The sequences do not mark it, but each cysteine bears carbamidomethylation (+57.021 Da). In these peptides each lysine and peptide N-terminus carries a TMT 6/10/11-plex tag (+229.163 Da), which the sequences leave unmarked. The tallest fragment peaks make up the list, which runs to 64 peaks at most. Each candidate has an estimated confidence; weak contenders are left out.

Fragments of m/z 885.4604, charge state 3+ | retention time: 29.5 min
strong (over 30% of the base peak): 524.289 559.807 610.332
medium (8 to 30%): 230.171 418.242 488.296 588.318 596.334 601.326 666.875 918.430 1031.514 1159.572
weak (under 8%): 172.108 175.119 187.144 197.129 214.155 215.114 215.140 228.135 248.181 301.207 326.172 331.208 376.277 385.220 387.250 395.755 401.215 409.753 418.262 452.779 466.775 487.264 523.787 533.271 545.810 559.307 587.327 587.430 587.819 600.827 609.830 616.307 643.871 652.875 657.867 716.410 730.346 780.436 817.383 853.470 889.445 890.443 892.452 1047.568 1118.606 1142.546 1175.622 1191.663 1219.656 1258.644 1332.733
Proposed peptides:
- KACNDATLVQITSNM[Oxidation]DSVGR, probability 99%
Molecular formula: C103[13C]8H190N30[15N]2O38S2
Bond coverage: 13 of 19
Protein match: Guanine nucleotide-binding protein subunit beta-4 (Gnb4, O35353)
Protein's organism: Rattus norvegicus
Annotation:
524.289: b5++
610.332: b7++
559.807: b6++
418.242: y4
230.171: intact tag
601.326: b7-H2O++
666.875: b8++
1031.514: y10-CH4SO
918.430: y9-CH4SO
1159.572: y11-CH4SO
1047.568: b5
587.430: b1
175.119: y1
817.383: y8-CH4SO
716.410: b9++
533.271: y5
1258.644: y12-CH4SO
657.867: b8-H2O++
466.775: b4++
1219.656: b7
616.307: y6-CH4SO
1118.606: b6
228.135: internal VQ
215.114: y2-NH3
1332.733: b8
1191.663: a7
187.144: internal TL-CO
780.436: b10++
197.129: internal TL-H2O
730.346: y7-CH4SO
215.140: internal TL
401.215: y4-NH3
409.753: b3++
331.208: y3

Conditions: Source organism: Rattus norvegicus. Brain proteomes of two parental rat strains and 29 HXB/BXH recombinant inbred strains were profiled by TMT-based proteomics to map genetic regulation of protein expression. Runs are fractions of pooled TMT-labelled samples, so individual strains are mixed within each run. Experimental condition: material: whole brain. The protease used was trypsin. Which instrument and fragmentation? Orbitrap Fusion and HCD.